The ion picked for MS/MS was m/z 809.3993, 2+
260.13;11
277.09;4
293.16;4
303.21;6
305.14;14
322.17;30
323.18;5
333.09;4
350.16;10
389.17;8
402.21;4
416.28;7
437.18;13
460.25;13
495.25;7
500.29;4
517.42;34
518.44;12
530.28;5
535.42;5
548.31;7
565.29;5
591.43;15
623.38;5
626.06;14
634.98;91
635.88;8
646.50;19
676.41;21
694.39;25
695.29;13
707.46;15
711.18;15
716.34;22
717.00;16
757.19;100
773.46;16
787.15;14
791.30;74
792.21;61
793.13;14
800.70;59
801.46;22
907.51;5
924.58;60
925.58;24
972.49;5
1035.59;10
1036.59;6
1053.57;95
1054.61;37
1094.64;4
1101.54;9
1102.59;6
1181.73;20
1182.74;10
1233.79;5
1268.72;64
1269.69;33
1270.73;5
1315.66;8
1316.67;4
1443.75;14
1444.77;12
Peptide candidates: {"WYSKEDYETLKR": "99%"}
Modifications: none; Monoisotopic mass: 1616.7835 Da; Backbone bonds with an ion: 10 of 11; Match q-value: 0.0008; Source protein: Actin-related protein 7 (ARP7, Q12406); Residues: 454-465; Organism: Saccharomyces cerevisiae; Precursor neutral mass: 1616.784 Da
Annotation: 303.21 = y(2), 322.17 = a(2), 350.16 = b(2), 416.28 = y(3), 437.18 = b(3), 500.29 = y(4)-17, 517.42 = y(4), 518.44 = y(4) iso1, 548.31 = b(4)-17, 565.29 = b(4), 591.43 = y(9)^2, 626.06 = y(10)-18^2, 634.98 = y(10)^2, 646.50 = y(5), 676.41 = b(5)-18, 694.39 = b(5), 695.29 = b(5) iso1, 707.46 = y(11)-18^2, 716.34 = y(11)^2, 800.70 = precursor-18^2, 907.51 = y(7)-17, 924.58 = y(7), 925.58 = y(7) iso1, 972.49 = b(7), 1035.59 = y(8)-18, 1053.57 = y(8), 1054.61 = y(8) iso1, 1101.54 = b(8), 1102.59 = b(8) iso1, 1181.73 = y(9), 1182.74 = y(9) iso1, 1268.72 = y(10), 1269.69 = y(10) iso1, 1315.66 = b(10), 1316.67 = b(10) iso1, 1443.75 = b(11), 1444.77 = b(11) iso1

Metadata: organism=Saccharomyces cerevisiae. Sample conditions: material: Snf2-GFP affinity purification; extract: GFP nanobody pull-down, in-gel trypsin digest. Proteolysis: trypsin. The spectra were recorded on Orbitrap Fusion. Fragments were measured at unit resolution, so match them within 0.5 m/z.